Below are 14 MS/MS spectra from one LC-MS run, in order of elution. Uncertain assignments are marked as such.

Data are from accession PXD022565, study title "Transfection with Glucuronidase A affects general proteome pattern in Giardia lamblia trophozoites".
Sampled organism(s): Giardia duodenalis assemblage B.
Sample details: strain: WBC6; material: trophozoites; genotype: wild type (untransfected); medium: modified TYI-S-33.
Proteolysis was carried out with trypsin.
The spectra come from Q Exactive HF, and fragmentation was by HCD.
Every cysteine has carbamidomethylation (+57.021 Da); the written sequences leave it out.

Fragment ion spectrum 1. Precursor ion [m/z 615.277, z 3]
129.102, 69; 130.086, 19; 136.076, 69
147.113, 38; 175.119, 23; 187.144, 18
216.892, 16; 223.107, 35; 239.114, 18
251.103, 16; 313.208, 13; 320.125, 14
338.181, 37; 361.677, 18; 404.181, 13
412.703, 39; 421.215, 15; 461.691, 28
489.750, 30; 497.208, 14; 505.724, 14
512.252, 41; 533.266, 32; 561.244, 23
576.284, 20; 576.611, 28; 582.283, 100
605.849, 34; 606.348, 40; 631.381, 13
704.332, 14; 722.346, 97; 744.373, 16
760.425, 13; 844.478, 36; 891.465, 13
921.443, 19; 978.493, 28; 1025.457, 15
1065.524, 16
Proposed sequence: no reliable match
Precursor neutral mass: 1842.809 Da
Part of the spectrum fits: YSSMEKENLK/2 at m/z 614.80, with y1 147.113, b2 251.103, y5 631.381, y6 760.425, y7 891.465, y8 978.493, y9 1065.524

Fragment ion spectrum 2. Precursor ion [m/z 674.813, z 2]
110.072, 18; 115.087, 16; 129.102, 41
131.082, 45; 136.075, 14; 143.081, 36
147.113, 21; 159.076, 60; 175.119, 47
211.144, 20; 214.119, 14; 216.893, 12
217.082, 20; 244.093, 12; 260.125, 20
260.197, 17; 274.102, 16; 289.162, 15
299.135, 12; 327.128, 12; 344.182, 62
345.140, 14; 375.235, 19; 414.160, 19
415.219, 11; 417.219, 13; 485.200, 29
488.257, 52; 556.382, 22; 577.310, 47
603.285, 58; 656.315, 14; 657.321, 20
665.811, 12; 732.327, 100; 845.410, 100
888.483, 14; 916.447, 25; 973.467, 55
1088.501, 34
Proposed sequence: no peptide assigned
Precursor neutral mass: 1347.611 Da

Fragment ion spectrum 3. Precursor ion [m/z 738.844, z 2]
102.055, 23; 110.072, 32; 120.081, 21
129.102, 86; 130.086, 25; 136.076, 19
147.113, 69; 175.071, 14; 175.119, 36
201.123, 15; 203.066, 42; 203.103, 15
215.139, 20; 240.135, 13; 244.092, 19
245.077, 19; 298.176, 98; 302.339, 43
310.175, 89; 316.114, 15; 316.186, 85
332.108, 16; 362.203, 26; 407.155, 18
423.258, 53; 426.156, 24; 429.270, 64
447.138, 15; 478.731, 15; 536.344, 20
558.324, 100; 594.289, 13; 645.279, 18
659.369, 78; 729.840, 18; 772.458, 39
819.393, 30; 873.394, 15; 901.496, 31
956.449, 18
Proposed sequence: SDEDQEITPVNTK with an M+1 precursor
Confidence: 90%
Modified residues: none
Molecular formula: C60H98N16O27
Calculated monoisotopic mass: 1474.6787 Da
Precursor neutral mass: 1475.673 Da (M+1 peak)
Peaks accounted for:
y1	147.113
y3	362.203
y5	558.324
y6	659.369
y7	772.458
y8	901.496
b2	203.066
b3	332.108
b4	447.138
y1-H2O	129.102
y1-NH3	130.086
a2	175.071
parent-NH3^2+	729.840
int. TPV	298.176
E immonium	102.055

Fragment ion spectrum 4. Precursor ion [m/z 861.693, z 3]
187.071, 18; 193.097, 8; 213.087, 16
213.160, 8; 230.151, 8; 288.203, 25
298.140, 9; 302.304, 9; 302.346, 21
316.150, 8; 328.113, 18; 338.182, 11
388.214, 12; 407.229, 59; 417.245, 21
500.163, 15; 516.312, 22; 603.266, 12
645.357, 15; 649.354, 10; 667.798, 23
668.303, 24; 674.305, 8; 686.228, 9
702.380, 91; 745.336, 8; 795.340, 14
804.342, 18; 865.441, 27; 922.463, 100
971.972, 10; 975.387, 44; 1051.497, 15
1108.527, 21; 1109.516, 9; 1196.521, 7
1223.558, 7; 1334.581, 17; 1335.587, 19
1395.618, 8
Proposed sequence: no confident match
Precursor neutral mass: 2582.057 Da
Part of the spectrum fits: TKEEDAADDPDDGDGEGYGEVEIR/3 at m/z 861.36, with b2 230.151, y2 288.203, y3 417.245, y4 516.312, b5 603.266, y5 645.357, y6 702.380, b7 745.336, y7 865.441, y8 922.463, b9 975.387, y10 1108.527, y11 1223.558

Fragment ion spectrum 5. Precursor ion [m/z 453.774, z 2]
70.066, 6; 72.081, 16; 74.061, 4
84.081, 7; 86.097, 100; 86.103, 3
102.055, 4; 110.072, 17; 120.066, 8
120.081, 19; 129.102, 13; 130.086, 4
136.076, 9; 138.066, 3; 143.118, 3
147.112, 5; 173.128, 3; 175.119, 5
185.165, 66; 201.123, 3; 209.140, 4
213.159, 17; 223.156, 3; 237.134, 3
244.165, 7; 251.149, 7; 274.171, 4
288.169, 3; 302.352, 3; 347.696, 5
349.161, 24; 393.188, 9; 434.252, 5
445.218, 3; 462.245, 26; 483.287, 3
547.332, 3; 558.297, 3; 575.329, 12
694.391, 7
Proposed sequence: no reliable match
Precursor neutral mass: 905.533 Da

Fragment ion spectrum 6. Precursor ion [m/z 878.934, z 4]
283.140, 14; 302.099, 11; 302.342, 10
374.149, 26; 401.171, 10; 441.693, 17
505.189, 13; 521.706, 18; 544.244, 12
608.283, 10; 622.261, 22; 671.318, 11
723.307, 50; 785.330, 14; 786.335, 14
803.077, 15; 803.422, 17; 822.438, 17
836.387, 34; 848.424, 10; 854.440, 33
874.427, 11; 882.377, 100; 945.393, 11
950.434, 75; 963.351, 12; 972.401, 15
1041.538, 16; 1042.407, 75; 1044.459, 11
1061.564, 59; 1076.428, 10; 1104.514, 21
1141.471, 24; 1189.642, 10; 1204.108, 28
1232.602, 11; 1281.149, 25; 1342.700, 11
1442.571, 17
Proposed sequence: HGPESTNTNPGPGTYEQDVSRVKPAAPAYSLSGK
Confidence: 60%
Precursor neutral mass: 3511.707 Da
Peaks accounted for:
y8	822.438
y11	1061.564
y12	1189.642
b7	723.307
parent-H2O^4+	874.427

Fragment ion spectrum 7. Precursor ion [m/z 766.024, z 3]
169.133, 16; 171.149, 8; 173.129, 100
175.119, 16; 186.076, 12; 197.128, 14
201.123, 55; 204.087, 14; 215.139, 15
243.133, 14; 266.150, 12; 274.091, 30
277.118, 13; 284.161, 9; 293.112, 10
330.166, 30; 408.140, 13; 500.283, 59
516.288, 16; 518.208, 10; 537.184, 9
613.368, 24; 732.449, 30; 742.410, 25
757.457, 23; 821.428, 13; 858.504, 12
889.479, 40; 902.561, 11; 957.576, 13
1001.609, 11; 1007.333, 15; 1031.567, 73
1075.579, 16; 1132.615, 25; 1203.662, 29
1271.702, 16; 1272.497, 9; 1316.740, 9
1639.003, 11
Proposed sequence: none found
Precursor neutral mass: 2295.050 Da

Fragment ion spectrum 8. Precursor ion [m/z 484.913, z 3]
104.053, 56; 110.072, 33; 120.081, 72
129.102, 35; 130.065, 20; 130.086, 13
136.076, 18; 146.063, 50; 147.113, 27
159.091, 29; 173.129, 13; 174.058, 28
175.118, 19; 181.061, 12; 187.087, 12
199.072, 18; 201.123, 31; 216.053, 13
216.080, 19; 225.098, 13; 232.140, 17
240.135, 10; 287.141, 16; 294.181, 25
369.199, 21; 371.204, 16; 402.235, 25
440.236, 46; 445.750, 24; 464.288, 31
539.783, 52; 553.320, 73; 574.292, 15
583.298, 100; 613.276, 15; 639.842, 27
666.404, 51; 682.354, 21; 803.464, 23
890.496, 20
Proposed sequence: no reliable match
Precursor neutral mass: 1451.717 Da

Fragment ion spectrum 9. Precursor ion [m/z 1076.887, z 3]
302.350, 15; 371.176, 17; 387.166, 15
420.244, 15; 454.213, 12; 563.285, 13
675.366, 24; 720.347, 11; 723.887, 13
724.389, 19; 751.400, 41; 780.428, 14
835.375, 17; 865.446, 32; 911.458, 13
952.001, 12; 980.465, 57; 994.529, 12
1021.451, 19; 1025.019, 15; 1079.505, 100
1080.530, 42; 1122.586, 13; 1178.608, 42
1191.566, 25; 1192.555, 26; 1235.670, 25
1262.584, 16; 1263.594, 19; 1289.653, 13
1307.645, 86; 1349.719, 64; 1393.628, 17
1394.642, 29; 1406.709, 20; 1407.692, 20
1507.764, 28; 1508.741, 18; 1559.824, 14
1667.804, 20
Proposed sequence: no reliable match
Precursor neutral mass: 3227.639 Da

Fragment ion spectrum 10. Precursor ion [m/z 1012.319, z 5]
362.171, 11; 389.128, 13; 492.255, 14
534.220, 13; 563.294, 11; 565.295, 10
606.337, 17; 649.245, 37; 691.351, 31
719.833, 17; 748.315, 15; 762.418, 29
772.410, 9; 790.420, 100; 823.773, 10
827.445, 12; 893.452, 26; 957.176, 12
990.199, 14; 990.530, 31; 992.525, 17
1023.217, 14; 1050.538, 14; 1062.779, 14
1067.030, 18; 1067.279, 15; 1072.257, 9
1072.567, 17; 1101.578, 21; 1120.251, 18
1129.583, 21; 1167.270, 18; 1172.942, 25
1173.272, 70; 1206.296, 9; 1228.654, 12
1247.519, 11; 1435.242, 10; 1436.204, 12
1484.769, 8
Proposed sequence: no confident match
Precursor neutral mass: 5056.559 Da

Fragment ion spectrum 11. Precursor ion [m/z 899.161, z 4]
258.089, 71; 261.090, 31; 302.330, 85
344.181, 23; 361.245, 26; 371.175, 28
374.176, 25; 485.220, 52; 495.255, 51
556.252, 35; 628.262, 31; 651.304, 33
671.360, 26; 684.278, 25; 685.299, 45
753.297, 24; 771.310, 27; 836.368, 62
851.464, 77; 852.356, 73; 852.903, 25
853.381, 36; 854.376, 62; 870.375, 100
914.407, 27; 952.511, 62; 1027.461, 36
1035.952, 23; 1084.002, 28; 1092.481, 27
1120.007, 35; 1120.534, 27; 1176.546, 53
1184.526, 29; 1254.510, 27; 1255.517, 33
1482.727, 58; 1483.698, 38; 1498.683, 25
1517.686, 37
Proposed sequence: none found
Precursor neutral mass: 3592.615 Da

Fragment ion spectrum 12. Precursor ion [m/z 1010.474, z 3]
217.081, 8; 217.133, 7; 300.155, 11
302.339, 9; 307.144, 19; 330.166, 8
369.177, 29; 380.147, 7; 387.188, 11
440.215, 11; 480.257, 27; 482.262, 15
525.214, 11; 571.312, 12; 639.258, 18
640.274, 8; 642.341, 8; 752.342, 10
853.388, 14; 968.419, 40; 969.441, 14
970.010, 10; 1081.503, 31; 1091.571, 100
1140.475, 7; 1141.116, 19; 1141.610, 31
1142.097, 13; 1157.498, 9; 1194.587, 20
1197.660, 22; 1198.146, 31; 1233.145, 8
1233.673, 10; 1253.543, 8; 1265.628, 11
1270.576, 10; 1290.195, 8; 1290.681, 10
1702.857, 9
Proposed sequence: ISYTYNDNW[+15.9949]LITDYAVLDTINSMCK
Confidence: 55%
Precursor neutral mass: 3028.400 Da
Peaks accounted for:
y2	307.144
y4	525.214
y5	639.258
y6	752.342
y7	853.388
y8	968.419
y9	1081.503
int. ITD	330.166
int. TDY	380.147

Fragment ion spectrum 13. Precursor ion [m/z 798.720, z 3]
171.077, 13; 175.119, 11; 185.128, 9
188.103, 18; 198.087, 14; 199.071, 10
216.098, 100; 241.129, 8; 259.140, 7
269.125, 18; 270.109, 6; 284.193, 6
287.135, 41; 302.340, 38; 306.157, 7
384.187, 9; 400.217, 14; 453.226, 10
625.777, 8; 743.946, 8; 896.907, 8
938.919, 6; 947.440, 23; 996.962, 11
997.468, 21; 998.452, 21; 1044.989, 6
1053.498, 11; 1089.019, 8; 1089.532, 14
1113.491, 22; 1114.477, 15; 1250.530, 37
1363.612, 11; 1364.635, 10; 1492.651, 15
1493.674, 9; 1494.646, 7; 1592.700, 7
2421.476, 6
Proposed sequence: no peptide assigned
Precursor neutral mass: 2393.138 Da

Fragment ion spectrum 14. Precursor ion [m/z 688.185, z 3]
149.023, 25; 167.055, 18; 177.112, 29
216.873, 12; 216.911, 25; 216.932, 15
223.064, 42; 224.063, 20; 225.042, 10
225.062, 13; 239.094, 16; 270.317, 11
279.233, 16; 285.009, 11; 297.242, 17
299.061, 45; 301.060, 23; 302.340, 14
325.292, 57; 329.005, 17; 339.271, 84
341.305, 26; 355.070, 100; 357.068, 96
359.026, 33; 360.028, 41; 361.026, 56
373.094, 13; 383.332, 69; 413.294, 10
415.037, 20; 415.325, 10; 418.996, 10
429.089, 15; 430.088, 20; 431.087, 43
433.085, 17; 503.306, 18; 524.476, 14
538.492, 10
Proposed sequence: no confident match
Precursor neutral mass: 2061.533 Da